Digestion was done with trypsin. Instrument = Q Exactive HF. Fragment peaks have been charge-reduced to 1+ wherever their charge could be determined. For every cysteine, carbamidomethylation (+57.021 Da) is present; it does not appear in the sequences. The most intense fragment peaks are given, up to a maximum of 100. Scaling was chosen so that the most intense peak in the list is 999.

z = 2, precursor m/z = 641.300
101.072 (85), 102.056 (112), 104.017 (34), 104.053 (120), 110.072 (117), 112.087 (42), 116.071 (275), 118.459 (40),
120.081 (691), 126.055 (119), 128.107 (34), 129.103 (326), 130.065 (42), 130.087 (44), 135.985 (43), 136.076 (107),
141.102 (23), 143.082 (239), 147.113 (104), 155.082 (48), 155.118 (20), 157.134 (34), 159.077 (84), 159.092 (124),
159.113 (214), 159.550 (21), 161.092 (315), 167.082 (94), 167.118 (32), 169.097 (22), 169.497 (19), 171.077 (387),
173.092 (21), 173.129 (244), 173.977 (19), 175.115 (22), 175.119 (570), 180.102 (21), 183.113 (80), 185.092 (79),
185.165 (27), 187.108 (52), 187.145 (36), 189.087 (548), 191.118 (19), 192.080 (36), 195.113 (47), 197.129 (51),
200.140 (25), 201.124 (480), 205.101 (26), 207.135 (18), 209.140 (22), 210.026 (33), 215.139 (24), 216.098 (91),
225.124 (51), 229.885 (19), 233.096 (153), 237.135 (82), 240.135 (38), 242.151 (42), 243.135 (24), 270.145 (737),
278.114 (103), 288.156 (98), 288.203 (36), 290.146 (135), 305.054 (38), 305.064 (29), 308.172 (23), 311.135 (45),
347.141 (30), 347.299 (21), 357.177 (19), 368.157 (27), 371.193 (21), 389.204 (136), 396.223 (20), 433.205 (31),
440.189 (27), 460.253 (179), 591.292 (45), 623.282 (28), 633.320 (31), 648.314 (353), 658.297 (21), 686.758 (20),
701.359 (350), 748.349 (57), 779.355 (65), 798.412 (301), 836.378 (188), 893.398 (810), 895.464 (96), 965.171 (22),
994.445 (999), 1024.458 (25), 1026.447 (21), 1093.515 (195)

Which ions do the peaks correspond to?
175.12 (y(1) +R), 290.15 (y(2) +D), 460.25 (y(4) +GL), 591.29 (y(5) +M), 648.31 (y(6) +G), 779.36 (y(7) +M), 836.38 (y(8) +G), 893.40 (y(9) +G), 994.45 (y(10) +T), 1093.52 (y(11) +V), 189.09 (b(2) +ST), 288.16 (b(3) +V), 389.20 (b(4) +T), 171.08 (b(2)-H2O), 270.15 (b(3)-H2O), 371.19 (b(4)-H2O), 161.09 (a(2)), 159.08 (int TG), 173.13 (int TV-CO), 183.11 (int TV-H2O), 201.12 (int TV), 216.10 (int TGG), 347.14 (int TGGM), 104.05 (immonium M), 112.09 (immonium R-NH3)

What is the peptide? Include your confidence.
  STVTGGMGMGLDR (99%)